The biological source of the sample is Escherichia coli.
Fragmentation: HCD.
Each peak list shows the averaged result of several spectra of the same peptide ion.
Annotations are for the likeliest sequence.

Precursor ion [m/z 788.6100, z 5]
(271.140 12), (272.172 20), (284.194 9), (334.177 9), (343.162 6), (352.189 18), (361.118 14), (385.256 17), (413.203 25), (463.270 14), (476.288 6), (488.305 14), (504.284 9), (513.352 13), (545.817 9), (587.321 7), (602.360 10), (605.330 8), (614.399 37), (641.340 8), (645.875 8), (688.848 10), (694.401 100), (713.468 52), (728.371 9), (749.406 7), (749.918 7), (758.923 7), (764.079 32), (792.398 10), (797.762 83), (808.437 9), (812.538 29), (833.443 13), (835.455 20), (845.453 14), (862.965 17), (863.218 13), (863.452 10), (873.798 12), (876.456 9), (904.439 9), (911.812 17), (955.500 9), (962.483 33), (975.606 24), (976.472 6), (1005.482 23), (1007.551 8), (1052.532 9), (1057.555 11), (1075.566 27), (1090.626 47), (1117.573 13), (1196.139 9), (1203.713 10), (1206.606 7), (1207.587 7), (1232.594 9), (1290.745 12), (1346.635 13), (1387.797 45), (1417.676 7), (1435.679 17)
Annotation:
* 272.172 = y2 +PR
* 385.256 = y3 +I
* 513.352 = y4 +K
* 614.399 = y5 +T
* 713.468 = y6 +V
* 812.538 = y7 +V
* 975.606 = y8 +Y
* 488.305 = y8^2
* 1090.626 = y9 +D
* 545.817 = y9^2
* 1203.713 = y10 +I
* 602.360 = y10^2
* 1290.745 = y11 +S
* 645.875 = y11^2
* 1387.797 = y12 +P
* 694.401 = y12^2
* 463.270 = y12^3
* 758.923 = y13^2 +E
* 764.079 = y21^3
* 1196.139 = y22^2 +T
* 797.762 = y22^3
* 835.455 = y23^3 +I
* 873.798 = y24^3 +D
* 911.812 = y25^3 +N
* 955.500 = y26^3 +M
* 284.194 = b3 +LAV
* 504.284 = b5 +GY
* 605.330 = b6 +T
* 833.443 = b8 +LD
* 962.483 = b9 +E
* 1075.566 = b10 +L
* 1206.606 = b11 +M
* 1435.679 = b13 +ND
* 749.918 = y13-H2O^2
* 587.321 = b6-H2O
* 1057.555 = b10-H2O
* 1417.676 = b13-H2O
* 476.288 = a5
* 343.162 = internal-NDI
* 361.118 = internal-MND
* 413.203 = internal-PSID
Best hit: LAVGYTLDELMNDITGGRTPASFEPSIDYVVTKIPR - confident, 99%
Molecular formula: C176H280N44O56S | Bond coverage: 23 of 35 | Protein match: Carbamoyl phosphate synthase large chain (carB, P00968) | Protein positions: 326-361 | Order taken from the database: L1-V3, G4-Y5, L7-D8, G16-F23, P35-R36